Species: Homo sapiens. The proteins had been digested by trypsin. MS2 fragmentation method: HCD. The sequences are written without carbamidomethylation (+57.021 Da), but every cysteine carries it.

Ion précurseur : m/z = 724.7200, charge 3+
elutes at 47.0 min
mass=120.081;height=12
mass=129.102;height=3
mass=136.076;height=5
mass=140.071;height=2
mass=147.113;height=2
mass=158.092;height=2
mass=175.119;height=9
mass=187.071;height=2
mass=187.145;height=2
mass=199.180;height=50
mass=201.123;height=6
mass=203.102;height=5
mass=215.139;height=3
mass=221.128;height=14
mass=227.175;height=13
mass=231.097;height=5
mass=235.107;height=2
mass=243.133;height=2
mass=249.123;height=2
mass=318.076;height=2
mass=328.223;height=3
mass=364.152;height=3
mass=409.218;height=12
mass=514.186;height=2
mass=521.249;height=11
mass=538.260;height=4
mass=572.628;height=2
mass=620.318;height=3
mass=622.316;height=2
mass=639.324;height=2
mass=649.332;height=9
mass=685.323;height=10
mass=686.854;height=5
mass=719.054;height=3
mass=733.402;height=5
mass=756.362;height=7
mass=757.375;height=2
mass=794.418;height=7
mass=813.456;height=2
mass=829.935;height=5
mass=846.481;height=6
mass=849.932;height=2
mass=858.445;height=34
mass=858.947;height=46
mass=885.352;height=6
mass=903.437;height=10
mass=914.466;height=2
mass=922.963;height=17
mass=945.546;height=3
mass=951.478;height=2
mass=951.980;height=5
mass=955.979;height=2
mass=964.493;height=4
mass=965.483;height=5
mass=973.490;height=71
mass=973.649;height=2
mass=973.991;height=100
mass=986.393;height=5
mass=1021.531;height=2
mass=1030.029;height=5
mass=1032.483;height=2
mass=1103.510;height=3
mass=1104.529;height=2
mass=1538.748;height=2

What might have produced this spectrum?
LITEGASKRIAEFAFEYAR (almost certain)

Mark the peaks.
120.081 is immonium F, 136.076 is immonium Y, 158.092 is y1-NH3, 175.119 is y1, 187.071 is internal EG, 187.145 is internal IT-CO, 199.180 is a2, 203.102 is internal TE-CO, 215.139 is internal IT, 227.175 is b2, 231.097 is internal TE, 235.107 is internal YA, 328.223 is b3, 364.152 is internal EYA, 409.218 is y3, 538.260 is y4, 649.332 is y17+++, 685.323 is y5, 686.854 is y11++, 756.362 is y6, 794.418 is y13++, 829.935 is y14++, 849.932 is y15-NH3++, 858.445 is y15++, 858.947 is y15++ isotope, 903.437 is y7, 914.466 is y16-NH3++, 922.963 is y16++, 964.493 is y17-H2O++, 973.490 is y17++, 973.991 is y17++ isotope, 1021.531 is y18-NH3++, 1030.029 is y18++, 1032.483 is y8, 1103.510 is y9